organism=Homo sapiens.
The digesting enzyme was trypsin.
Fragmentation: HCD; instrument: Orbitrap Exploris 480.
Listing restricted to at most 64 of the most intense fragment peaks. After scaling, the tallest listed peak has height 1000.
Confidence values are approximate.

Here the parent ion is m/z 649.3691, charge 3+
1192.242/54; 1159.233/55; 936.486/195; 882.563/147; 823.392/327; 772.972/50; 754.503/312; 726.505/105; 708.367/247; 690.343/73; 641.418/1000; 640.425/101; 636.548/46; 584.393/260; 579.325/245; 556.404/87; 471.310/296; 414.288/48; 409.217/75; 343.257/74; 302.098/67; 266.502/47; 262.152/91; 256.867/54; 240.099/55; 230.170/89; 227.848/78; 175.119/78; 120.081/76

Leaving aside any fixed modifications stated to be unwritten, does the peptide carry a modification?
Yes, record a TMT 6/10/11-plex tag on the N-terminus.

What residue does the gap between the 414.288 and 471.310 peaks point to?
That is a gap of 57.022, so it matches glycine (G) (residue mass 57.021).

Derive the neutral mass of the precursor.
1945.085 Da; that is (m/z − 1.00728) times 3.

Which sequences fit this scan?
[+229.1629]-LAGLGLQQLDEGLFSR (secure, 99%)

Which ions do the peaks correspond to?
y1 175.119
y2 262.152
y3 409.217
y5 579.325
y6 708.367
y7 823.392
y8 936.486
b1 343.257
b2 414.288
b3 471.310
b4 584.393
b5 641.418
b6 754.503
b7 882.563
y6-18 690.343
a4 556.404
a6 726.505
internal-DEG 302.098
imm F 120.081
tag ion 230.170

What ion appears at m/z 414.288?
At m/z 414.288: b2, corresponding to the first 2 residues (LA), charge 1+.

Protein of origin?
Vasorin (VASN, Q6EMK4), residues 199 to 214.

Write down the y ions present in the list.
y1, y2, y3, y5, y6, y7 and y8.

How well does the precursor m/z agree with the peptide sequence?
That is an error of +1.0 ppm, since the calculated m/z is 649.3685.